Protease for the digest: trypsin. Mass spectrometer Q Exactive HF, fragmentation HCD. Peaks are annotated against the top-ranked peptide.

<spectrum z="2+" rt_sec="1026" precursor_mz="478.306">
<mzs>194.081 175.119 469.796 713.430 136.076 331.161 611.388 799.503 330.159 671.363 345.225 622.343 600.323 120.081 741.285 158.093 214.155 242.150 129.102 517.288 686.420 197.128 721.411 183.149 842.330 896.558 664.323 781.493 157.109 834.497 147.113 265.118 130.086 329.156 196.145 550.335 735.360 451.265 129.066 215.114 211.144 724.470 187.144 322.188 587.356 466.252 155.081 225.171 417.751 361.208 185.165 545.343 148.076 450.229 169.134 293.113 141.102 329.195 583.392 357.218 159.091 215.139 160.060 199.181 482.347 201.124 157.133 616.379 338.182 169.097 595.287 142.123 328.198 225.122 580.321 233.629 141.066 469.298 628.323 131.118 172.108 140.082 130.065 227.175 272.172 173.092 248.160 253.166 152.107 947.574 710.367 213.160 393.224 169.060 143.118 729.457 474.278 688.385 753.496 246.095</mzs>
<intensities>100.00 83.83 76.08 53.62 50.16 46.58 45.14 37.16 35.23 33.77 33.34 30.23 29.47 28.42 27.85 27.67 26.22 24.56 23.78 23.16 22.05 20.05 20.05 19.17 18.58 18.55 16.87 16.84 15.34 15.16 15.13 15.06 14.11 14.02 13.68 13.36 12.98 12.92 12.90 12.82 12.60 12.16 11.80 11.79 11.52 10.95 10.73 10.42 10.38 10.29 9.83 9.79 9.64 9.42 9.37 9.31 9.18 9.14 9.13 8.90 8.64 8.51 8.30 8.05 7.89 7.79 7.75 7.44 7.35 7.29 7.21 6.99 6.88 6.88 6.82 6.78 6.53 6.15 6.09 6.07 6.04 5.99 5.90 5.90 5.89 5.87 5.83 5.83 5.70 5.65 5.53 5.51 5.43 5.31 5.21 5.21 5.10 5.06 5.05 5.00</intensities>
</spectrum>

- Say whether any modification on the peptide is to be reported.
  No, none to report.

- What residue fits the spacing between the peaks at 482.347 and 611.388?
  The separation is 129.041, consistent with glutamate (E) at residue mass 129.043.

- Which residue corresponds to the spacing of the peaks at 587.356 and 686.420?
  Gap: 99.064 | Match: valine (V) | Residue mass: 99.068

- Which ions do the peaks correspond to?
  y1-H2O at 157.109, y1-NH3 at 158.093, y1 at 175.119, y2-NH3 at 215.114, b2-NH3 at 253.166, y3-NH3 at 328.198, y3 at 345.225, precursor-H2O^2 at 469.298, precursor-NH3^2 at 469.796, b4 at 482.347, a5 at 583.392, y5 at 587.356, b5 at 611.388, y6 at 686.420, b6 at 724.470, a7 at 753.496, b7 at 781.493, y7 at 799.503

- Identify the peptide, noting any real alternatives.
  RLVLELGR
Confidence in the match: almost certain, 99%

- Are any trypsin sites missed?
  Yes; the enzyme missed 1, after R1.